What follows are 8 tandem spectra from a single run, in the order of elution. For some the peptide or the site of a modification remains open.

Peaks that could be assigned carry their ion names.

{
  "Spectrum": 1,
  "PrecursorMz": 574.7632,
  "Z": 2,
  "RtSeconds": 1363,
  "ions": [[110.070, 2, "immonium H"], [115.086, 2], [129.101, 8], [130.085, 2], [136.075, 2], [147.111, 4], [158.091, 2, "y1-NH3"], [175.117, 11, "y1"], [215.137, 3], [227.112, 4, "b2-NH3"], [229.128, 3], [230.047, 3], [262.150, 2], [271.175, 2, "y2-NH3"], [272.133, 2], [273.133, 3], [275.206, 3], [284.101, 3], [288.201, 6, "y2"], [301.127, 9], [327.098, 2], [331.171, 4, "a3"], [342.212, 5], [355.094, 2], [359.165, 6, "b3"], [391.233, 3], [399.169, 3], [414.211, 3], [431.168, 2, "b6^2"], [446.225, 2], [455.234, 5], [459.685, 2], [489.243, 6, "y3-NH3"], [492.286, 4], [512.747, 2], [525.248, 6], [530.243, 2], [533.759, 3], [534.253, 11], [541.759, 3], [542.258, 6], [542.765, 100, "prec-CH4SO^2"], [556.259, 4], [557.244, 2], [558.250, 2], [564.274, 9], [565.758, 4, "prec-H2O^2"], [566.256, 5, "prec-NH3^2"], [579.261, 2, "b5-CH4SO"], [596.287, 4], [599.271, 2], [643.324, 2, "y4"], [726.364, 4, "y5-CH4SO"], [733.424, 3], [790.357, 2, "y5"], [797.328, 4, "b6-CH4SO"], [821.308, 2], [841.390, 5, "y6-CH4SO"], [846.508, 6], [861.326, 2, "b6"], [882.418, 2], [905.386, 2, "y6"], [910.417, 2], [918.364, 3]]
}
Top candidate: SRDM[Oxidation]HW[Dioxidation]LR
ID confidence: probable, 90%

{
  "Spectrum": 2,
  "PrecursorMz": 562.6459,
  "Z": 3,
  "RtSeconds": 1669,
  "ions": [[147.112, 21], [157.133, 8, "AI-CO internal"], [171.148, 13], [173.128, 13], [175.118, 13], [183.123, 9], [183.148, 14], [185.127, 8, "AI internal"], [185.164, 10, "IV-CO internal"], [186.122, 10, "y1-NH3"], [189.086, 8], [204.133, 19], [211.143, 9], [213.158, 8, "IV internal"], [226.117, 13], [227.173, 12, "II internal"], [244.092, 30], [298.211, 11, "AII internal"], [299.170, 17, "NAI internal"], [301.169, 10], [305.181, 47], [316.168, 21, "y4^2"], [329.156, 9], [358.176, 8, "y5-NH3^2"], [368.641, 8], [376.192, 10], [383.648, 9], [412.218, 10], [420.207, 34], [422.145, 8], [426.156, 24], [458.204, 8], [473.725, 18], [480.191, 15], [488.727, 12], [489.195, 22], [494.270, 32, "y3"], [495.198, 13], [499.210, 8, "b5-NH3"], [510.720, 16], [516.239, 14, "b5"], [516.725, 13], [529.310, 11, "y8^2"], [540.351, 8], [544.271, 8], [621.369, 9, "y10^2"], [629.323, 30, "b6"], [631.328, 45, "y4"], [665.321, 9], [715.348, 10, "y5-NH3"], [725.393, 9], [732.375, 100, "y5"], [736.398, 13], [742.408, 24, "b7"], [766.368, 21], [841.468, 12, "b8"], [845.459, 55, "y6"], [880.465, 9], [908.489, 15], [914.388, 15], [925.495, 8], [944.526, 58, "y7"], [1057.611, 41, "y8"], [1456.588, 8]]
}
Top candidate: SDKNAIIVITHYQR[Dimethyl]
ID confidence: likely, 65%
Not ruled out: other - unlikely, 35%

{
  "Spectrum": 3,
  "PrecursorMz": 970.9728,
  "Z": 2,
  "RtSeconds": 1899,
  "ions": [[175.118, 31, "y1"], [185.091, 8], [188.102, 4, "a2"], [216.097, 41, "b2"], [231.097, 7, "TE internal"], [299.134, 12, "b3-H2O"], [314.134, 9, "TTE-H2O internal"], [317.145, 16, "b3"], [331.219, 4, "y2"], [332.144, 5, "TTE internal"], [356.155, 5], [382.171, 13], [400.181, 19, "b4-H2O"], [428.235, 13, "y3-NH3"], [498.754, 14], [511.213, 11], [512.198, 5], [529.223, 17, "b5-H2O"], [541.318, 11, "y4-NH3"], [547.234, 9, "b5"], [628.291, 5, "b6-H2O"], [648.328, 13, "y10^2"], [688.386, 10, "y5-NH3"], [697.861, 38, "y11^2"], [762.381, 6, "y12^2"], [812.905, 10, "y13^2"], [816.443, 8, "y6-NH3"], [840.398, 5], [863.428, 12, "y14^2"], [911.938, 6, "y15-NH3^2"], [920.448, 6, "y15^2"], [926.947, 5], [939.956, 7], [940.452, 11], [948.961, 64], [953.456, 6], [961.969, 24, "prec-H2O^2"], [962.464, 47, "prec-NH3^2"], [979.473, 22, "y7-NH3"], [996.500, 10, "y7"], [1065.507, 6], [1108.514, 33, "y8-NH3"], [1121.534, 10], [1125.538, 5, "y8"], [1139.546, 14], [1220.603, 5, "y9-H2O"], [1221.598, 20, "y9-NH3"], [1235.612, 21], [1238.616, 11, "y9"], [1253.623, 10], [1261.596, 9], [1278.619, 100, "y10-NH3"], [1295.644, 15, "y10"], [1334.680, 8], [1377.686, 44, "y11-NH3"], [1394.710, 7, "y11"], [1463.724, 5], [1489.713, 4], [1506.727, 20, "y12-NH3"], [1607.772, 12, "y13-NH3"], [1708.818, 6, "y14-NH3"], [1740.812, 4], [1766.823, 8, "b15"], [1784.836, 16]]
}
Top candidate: TNTTEVGLEM[Dioxidation]QFLNRR
ID confidence: probable, 90%

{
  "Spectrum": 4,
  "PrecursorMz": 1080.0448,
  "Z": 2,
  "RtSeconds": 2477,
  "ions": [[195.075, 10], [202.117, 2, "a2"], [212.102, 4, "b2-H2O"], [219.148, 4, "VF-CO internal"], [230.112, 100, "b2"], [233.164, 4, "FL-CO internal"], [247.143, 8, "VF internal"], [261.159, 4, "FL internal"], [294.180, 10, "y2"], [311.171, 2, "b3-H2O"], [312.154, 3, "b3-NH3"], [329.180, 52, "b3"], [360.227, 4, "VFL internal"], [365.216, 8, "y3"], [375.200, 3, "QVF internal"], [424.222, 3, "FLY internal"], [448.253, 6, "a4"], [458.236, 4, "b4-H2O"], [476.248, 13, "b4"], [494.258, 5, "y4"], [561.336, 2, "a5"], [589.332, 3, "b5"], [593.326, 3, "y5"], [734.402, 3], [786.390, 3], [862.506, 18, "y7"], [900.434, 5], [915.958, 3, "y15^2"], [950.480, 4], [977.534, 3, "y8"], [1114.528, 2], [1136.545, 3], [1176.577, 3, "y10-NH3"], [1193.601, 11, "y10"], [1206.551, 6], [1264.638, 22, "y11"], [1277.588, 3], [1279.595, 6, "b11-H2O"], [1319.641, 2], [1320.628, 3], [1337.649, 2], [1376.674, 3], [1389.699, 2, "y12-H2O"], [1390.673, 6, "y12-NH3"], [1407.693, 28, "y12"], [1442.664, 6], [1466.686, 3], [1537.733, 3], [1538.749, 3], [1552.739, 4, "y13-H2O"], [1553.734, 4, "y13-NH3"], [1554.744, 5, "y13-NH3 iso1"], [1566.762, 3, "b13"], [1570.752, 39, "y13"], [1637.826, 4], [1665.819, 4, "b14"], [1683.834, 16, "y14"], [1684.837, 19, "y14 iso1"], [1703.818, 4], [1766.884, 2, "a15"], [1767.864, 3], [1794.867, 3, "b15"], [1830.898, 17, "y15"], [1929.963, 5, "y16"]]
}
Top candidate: TQVFLYE[Methyl]ADTDRLVEAFK
ID confidence: probable, 90%

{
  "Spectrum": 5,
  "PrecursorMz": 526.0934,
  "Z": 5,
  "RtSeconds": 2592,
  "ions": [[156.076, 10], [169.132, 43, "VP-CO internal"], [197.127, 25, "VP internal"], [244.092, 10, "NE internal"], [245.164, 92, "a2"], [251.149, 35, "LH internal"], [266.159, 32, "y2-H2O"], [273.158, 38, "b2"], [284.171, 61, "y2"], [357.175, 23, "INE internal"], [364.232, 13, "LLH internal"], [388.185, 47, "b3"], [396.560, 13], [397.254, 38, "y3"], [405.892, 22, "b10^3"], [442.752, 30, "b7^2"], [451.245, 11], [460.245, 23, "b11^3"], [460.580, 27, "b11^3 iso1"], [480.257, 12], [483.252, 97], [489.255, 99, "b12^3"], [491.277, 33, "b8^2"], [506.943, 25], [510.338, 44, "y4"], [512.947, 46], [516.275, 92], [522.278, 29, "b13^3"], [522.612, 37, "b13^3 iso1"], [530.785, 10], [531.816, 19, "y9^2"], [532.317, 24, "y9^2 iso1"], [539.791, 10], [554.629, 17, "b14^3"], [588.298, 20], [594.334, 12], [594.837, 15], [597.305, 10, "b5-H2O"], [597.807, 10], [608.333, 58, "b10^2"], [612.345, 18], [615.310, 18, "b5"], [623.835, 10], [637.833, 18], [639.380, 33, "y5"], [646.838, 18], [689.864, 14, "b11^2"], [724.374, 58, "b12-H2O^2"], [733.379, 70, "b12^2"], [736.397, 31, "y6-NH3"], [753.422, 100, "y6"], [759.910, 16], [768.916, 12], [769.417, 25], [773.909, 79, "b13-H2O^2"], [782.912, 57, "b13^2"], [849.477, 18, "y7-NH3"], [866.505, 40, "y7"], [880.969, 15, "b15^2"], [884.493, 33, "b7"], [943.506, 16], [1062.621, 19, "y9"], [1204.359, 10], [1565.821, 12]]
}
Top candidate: [Delta:H(2)C(2)]-VFDINIRPPHYSVPVINELLHK
ID confidence: probable, 85%
Not ruled out: other - unlikely, 15%

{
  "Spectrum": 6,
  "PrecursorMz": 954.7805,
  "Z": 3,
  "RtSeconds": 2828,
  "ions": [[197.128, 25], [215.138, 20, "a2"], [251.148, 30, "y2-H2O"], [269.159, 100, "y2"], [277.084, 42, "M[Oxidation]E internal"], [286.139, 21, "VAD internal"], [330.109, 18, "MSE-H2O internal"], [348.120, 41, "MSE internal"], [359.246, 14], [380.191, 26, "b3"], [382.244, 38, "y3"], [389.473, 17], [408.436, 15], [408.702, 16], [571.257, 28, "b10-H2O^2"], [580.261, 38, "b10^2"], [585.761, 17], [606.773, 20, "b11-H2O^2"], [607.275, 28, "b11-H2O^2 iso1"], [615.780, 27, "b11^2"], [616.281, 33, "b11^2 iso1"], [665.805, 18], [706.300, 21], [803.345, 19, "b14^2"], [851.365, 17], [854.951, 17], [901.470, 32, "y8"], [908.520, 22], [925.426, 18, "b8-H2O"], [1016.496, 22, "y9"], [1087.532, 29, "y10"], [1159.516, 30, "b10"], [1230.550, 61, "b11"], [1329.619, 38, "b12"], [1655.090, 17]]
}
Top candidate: [Acetyl]-SIHPHPTMSEAVM[Oxidation]EAVADAYGEVIHL
ID confidence: unlikely, 35%
Not ruled out: other - likely, 65%

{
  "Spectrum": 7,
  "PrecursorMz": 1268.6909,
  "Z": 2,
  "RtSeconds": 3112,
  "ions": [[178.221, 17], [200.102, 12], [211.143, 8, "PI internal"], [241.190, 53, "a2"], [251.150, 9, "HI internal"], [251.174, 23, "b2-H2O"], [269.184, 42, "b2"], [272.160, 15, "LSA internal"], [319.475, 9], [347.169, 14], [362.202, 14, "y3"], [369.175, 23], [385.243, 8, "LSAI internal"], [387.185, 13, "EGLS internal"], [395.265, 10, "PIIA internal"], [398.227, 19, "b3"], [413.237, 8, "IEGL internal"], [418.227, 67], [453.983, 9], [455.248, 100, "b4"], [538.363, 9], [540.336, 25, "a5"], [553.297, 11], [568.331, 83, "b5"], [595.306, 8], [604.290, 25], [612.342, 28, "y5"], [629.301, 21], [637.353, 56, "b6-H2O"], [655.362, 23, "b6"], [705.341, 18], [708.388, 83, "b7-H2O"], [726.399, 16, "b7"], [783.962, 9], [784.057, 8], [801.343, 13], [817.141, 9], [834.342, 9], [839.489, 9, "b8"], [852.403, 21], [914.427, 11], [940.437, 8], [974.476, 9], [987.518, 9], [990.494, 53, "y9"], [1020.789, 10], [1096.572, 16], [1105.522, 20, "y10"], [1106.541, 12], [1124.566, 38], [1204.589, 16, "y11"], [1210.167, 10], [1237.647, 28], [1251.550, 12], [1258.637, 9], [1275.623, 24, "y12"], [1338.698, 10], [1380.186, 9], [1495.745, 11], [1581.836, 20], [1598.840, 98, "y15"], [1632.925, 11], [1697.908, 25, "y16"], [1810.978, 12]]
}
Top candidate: [Acetyl]-LIEGLSAIVPIIAVDGGTYHITNK
ID confidence: probable, 90%

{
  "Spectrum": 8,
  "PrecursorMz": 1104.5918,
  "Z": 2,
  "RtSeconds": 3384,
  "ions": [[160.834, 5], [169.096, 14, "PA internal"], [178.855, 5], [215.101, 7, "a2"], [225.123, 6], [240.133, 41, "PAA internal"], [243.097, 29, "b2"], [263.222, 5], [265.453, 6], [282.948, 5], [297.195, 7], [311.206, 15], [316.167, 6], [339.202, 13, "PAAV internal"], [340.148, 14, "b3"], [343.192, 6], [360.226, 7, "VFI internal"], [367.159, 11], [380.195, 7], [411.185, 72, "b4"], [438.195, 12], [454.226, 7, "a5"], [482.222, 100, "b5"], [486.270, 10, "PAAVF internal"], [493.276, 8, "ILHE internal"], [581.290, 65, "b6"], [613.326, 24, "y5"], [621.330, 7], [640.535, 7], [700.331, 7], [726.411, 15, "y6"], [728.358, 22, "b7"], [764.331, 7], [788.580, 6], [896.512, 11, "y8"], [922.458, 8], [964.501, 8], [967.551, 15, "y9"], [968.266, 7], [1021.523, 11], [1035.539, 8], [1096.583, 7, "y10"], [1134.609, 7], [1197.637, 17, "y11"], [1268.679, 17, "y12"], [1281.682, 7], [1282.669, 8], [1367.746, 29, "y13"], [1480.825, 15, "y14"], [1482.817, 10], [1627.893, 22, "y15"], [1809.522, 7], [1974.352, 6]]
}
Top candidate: [Delta:H(2)C(2)]-TDPAAVFIVATEAGILHELSK
ID confidence: probable, 90%

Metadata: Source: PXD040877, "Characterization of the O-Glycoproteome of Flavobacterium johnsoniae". The sample was obtained from Flavobacterium johnsoniae UW101. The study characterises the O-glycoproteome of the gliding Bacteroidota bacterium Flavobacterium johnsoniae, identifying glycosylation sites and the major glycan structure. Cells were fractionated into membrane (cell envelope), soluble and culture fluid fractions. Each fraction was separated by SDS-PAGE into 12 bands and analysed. Conditions of this sample: strain: UW101; material: soluble fraction; extract: SDS-PAGE gel bands, trypsin digest. The digesting enzyme was trypsin. Instrument used: Orbitrap Fusion Lumos.